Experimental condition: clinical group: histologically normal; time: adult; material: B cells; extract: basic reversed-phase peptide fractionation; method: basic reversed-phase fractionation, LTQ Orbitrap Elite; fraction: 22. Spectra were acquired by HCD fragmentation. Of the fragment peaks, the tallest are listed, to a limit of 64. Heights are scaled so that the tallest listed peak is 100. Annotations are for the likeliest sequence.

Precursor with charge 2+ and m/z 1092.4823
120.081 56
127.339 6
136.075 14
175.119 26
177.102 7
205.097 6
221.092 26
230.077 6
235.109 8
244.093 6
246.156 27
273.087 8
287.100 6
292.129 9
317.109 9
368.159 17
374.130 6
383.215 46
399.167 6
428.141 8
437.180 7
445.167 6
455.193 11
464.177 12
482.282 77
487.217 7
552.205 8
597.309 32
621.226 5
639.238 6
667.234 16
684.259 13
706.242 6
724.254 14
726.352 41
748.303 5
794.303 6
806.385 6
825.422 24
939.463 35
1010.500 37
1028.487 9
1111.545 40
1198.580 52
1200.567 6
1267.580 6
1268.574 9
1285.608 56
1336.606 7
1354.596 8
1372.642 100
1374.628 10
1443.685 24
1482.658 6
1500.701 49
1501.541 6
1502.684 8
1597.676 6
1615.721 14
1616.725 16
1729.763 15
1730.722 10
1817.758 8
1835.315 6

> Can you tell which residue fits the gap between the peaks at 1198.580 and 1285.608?
A residue mass of 87.032, that of serine (S), matches the observed gap of 87.028.

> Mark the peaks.
| m/z | ion |
|---|---|
| 1372.64 | y13 |
| 482.28 | y4 |
| 120.08 | Imm-F |
| 1285.61 | y12 |
| 1198.58 | y11 |
| 1500.70 | y15 |
| 383.22 | y3 |
| 726.35 | y6 |
| 1111.55 | y10 |
| 1010.50 | y9 |
| 939.46 | y8 |
| 597.31 | y5 |
| 246.16 | y2 |
| 175.12 | y1 |
| 221.09 | b2 |
| 1443.69 | y14 |
| 825.42 | y7 |
| 368.16 | b3 |
| 1616.73 | y16 iso1 |
| 667.23 | b6-17 |
| 1729.76 | y17 |
| 136.08 | Imm-Y |
| 1615.72 | y16 |
| 724.25 | b7-17 |
| 684.26 | b6 |
| 464.18 | FSND internal |
| 455.19 | b4 |
| 317.11 | SND internal |
| 292.13 | GFS internal |
| 1268.57 | y12-17 |
| 235.11 | FS internal |
| 552.21 | b5-17 |
| 437.18 | b4-18 |
| 177.10 | GF-28 internal |
| 794.30 | b8-18 |
| 244.09 | DGA internal |
| 230.08 | ND internal |
| 205.10 | GF internal |
| 374.13 | SNDG internal |
| 287.10 | NDG internal |

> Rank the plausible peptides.
YGFSNDGASSSTANVEDVHAR
Probability: 99%

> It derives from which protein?
17S U2 SnRNP complex component HTATSF1 (HTATSF1, O43719), residues 75 to 95.

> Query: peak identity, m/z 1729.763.
The m/z 1729.763 peak is y17, meaning the last 17 residues (NDGASSSTANVEDVHAR), charge 1+.

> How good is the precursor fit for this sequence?
Theoretical m/z 1092.4831; mass error -0.7 ppm.

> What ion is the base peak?
That peak, m/z 1372.642, is y13: the last 13 residues (SSSTANVEDVHAR), charge 1+.